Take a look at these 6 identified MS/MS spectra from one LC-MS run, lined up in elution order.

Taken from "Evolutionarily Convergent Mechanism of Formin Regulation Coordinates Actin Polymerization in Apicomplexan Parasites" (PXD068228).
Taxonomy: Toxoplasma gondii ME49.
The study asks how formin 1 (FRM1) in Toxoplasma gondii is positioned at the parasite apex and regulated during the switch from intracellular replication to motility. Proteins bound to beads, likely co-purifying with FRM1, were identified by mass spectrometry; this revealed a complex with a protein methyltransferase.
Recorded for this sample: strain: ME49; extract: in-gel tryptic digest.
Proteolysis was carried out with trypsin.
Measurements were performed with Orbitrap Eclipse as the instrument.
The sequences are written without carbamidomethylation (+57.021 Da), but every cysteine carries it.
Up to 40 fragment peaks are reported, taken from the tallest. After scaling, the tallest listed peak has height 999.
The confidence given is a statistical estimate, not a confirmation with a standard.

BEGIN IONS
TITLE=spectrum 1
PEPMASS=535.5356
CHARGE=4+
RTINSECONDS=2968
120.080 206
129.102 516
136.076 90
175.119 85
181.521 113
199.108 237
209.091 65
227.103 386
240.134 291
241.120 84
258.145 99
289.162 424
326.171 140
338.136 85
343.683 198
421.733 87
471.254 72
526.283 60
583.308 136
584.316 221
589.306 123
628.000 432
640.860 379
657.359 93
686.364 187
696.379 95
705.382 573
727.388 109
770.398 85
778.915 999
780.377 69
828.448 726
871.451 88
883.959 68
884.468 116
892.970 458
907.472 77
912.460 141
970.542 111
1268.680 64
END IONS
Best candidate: KEPEVFELVRPEPGKDNR, 99%
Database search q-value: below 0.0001
Protein: Endonuclease/exonuclease/phosphatase family protein (TGME49_293190, A0A125YFF2)
Fragment ions:
mz,ion
120.08,Imm-F
175.12,y1
199.11,EP-CO internal
209.09,EP-H2O internal
227.10,EP internal
240.13,b2-H2O
241.12,b2-NH3
258.15,b2
289.16,y2
326.17,PEV internal
343.68,y6^2+
471.25,y16^4+
583.31,b5
584.32,y10^2+
589.31,y5
628.00,y16^3+
640.86,y11^2+
686.36,y6
696.38,y12-H2O^2+
705.38,y12^2+
727.39,b12^2+
770.40,y13-NH3^2+
778.92,y13^2+
828.45,y14^2+
883.96,y15-H2O^2+
884.47,y15-H2O^2+ 13C
892.97,y15^2+
912.46,y8

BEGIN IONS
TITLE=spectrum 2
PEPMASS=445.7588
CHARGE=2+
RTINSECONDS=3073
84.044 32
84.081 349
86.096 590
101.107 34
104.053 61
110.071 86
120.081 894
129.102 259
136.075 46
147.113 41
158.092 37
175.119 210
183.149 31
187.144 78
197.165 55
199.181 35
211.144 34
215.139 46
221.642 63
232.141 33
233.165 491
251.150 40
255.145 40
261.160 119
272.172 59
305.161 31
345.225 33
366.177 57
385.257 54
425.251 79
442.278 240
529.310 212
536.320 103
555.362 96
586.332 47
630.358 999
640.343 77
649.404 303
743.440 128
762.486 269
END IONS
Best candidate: FLTSPLGR, 99%
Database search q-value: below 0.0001
Protein: Uncharacterized protein (TGME49_234270, S8GEH3)
Fragment ions:
mz,ion
86.10,Imm-L/I
120.08,Imm-F
158.09,y1-NH3
175.12,y1
183.15,PL-CO internal
187.14,LT-CO internal
211.14,PL internal
215.14,LT internal
221.64,y4^2+
232.14,y2
233.17,a2
261.16,b2
345.23,y3
425.25,y4-NH3
442.28,y4
529.31,y5
630.36,y6
743.44,y7

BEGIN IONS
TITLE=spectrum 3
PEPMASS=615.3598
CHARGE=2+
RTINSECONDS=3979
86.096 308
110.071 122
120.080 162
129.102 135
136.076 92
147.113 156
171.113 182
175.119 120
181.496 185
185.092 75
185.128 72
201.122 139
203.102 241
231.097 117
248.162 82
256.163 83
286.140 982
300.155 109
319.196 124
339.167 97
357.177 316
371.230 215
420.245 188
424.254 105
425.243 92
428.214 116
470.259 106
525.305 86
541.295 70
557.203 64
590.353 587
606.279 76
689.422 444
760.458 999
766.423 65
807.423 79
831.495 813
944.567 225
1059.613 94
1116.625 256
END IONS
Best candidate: LGDLAAVGLTTAK, 99%
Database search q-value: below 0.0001
Protein: AP2 domain transcription factor AP2VIII-2 (AP2VIII2, S8GJZ9)
Fragment ions:
mz,ion
86.10,Imm-L/I
129.10,y1-H2O
147.11,y1
171.11,b2
185.09,TT-H2O internal
185.13,LA internal
201.12,y2-NH3
203.10,TT internal
256.16,LAA internal
286.14,b3
300.16,DLA internal
319.20,y3
357.18,GDLA internal
371.23,VGLT internal
420.25,y4
470.26,b5
541.30,b6
590.35,y6
689.42,y7
760.46,y8
831.50,y9
944.57,y10
1059.61,y11
1116.63,y12

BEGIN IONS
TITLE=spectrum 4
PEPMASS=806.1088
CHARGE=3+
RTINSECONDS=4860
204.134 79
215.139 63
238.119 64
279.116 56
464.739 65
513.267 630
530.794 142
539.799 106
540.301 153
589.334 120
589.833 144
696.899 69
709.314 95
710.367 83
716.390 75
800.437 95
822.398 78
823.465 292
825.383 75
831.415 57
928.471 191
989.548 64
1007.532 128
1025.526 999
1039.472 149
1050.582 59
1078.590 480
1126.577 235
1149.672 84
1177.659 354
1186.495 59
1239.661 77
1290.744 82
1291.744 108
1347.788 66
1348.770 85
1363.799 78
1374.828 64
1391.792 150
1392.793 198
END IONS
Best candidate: VVRPEELPSAVLTPPDEGNVLGK, 90%
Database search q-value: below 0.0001
Protein: Rhoptry neck protein RON6 (RON6, S8GK12)
Fragment ions:
mz,ion
204.13,y2
215.14,LT internal
464.74,y9^2+
513.27,y10^2+
530.79,b10-H2O^2+
539.80,b10^2+
589.33,b11^2+
589.83,b11^2+ 13C
716.39,y7
800.44,precursor-NH3^3+
823.47,b7
831.42,y8
928.47,y9
989.55,b9-H2O
1025.53,y10
1078.59,b10
1126.58,y11
1177.66,b11
1239.66,y12
1290.74,b12
1291.74,b12 13C
1363.80,a13
1391.79,b13
1392.79,b13 13C

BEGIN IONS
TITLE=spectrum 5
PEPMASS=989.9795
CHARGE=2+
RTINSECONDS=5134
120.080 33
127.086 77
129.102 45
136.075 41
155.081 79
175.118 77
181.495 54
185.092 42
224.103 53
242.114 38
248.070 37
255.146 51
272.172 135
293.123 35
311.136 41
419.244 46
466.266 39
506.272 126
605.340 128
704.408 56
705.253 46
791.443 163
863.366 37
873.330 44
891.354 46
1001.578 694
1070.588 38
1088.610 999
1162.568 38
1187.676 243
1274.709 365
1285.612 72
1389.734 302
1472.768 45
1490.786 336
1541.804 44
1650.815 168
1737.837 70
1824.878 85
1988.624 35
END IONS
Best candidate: GPSSCTDSVSPLSVVSFPR, 99%
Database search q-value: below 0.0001
Protein: Uncharacterized protein (TGME49_232560, S8GK29)
Fragment ions:
mz,ion
120.08,Imm-F
127.09,a2
155.08,b2
175.12,y1
185.09,PS internal
224.10,b3-H2O
242.11,b3
248.07,SC internal
255.15,y2-NH3
272.17,y2
311.14,b4-H2O
419.24,y3
506.27,y4
605.34,y5
704.41,y6
705.25,b7
791.44,y7
891.35,b9
1001.58,y9
1088.61,y10
1187.68,y11
1274.71,y12
1389.73,y13
1472.77,y14-H2O
1490.79,y14
1650.82,y15
1737.84,y16
1824.88,y17

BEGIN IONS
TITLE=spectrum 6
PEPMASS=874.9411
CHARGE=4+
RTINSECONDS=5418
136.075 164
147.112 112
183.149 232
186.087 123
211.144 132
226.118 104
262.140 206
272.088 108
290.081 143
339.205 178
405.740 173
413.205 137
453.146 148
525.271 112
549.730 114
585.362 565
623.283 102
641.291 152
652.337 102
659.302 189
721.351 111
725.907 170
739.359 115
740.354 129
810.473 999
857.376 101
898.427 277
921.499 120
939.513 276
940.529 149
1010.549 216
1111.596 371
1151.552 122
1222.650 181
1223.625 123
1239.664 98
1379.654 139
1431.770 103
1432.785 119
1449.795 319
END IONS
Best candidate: ANTSPSTPAAPISDSVVYCEPLQTAEPQPLLDK, 90%
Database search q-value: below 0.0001
Protein: Uncharacterized protein (TGME49_217510, S8G8Y2)
Fragment ions:
mz,ion
136.08,Imm-Y
147.11,y1
183.15,PI-CO internal
186.09,b2
211.14,PI internal
226.12,PQ internal
262.14,y2
290.08,CE internal
339.21,PLQ internal
405.74,y7^2+
413.21,PISD internal
453.15,YCE internal
585.36,y5
641.29,b7-H2O
659.30,b7
810.47,y7
898.43,b10
921.50,y8-H2O
939.51,y8
1010.55,y9
1111.60,y10
1151.55,y20^2+
1239.66,y11
1379.65,b15-H2O
1431.77,y13-H2O
1432.79,y13-NH3
1449.80,y13